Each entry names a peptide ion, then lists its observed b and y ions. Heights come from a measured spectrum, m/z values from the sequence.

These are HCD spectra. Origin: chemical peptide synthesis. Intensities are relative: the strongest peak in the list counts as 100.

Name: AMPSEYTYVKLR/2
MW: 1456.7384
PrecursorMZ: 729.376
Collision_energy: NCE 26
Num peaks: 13
175.119 2 y1
203.085 3 b2
416.298 2 y3
515.366 2 y4
579.811 2 y9^2
628.338 100 y10^2
678.430 3 y5
693.858 3 y11^2
779.477 5 y6
942.541 6 y7
1071.583 3 y8
1158.615 4 y9
1255.668 12 y10

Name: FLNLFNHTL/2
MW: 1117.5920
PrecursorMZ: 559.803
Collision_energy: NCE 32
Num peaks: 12
132.102 3 y1
261.160 74 b2
316.164 3 y5^2
370.208 51 y3
372.706 2 y6^2
375.203 67 b3
484.251 35 y4
488.287 5 b4
631.320 50 y5
744.404 31 y6
858.447 100 y7
971.531 17 y8

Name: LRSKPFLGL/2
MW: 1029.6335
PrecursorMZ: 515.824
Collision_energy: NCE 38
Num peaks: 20
132.102 31 y1
189.123 46 y2
243.163 2 b4^2
270.192 21 b2
291.690 18 b5^2
302.207 13 y3
357.224 18 b3
365.224 39 b6^2
421.766 32 b7^2
450.277 9 b8^2
459.282 27 y8^2
485.319 100 b4
546.329 9 y5
582.372 8 b5
674.424 2 y6
729.441 85 b6
761.456 4 y7
842.525 15 b7
899.546 11 b8
917.557 9 y8

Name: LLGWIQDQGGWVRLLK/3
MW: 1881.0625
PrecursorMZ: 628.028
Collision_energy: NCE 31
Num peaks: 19
147.113 13 y1
227.175 30 b2
260.197 3 y2
284.197 9 b3
373.281 3 y3
470.276 3 b4
528.819 3 y9^2
529.382 7 y4
586.333 4 y10^2
650.362 21 y11^2
706.904 34 y12^2
799.944 12 y13^2
828.454 100 y14^2
871.551 3 y7
884.996 16 y15^2
928.573 14 y8
1056.631 10 y9
1171.658 13 y10
1299.717 7 y11

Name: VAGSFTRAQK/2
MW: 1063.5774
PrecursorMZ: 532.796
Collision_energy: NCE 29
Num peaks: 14
147.113 17 y1
171.113 51 b2
228.134 8 b3
315.166 3 b4
419.233 4 y7^2
447.743 54 y8^2
483.262 87 y9^2
603.357 18 y5
719.383 3 b7
750.426 26 y6
837.458 14 y7
894.479 100 y8
918.479 17 b9
965.516 38 y9

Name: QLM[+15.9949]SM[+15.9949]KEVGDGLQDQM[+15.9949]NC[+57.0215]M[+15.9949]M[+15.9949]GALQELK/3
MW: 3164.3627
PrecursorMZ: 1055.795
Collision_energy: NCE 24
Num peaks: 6
147.113 50 y1
260.197 50 y2
389.239 100 y3
517.298 100 y4
979.459 50 b8
1057.437 50 b18^2

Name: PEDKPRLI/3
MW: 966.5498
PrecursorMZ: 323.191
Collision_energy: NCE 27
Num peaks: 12
132.102 7 y1
227.103 11 b2
235.616 3 b4^2
249.674 13 y4^2
313.721 7 y5^2
342.130 13 b3
362.193 9 b6^2
401.287 16 y3
418.735 4 b7^2
435.756 7 y7^2
498.340 100 y4
626.435 5 y5

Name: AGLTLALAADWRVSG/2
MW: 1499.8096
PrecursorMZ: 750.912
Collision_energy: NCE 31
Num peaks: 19
129.066 2 b2
163.071 3 y2
242.150 15 b3
262.140 2 y3
343.198 30 b4
418.241 10 y4
456.282 18 b5
527.319 21 b6
604.320 92 y5
640.403 8 b7
711.440 5 b8
719.347 27 y6
790.384 60 y7
861.421 100 y8
974.505 89 y9
1045.542 87 y10
1158.627 24 y11
1239.684 4 b12
1259.674 9 y12